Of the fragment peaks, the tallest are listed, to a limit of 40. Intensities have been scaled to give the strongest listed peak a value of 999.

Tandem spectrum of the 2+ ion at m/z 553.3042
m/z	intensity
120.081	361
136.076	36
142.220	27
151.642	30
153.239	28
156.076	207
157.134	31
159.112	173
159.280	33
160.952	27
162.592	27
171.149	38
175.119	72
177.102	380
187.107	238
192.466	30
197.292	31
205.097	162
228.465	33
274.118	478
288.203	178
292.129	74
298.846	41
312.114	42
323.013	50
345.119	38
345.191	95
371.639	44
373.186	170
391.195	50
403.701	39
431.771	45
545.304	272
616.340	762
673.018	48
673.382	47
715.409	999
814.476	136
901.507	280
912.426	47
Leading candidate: GFSVVAQEIR (confidence 99%)
PTMs: none
Elemental formula: C49H80N14O15
Monoisotopic mass: 1104.5928 Da
Precursor error: +1.0 ppm
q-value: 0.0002
Protein match: Methyl-accepting chemotaxis protein (THSYN_18460, A0A2K8UAX3)
Position in protein: 616-625
Species: Candidatus Thiodictyon
Neutral mass: 1104.594 Da
Residues the ladder does not order: G1-F2, Q7-E8
Peak annotations:
715.409 y6
616.340 y5
274.118 b3-H2O
177.102 a2
120.081 immonium F
901.507 y8
545.304 y4
187.107 internal-SV
288.203 y2
159.112 internal-SV-CO
373.186 b4-H2O
205.097 b2
814.476 y7
292.129 b3
175.119 y1
391.195 b4

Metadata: Organism of origin: Candidatus Thiodictyon syntrophicum str. Cad16. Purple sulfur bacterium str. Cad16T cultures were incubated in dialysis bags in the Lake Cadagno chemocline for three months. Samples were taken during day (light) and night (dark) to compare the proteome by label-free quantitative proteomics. Enzyme used for proteolysis: trypsin. MS/MS on Q Exactive, fragmentation by HCD.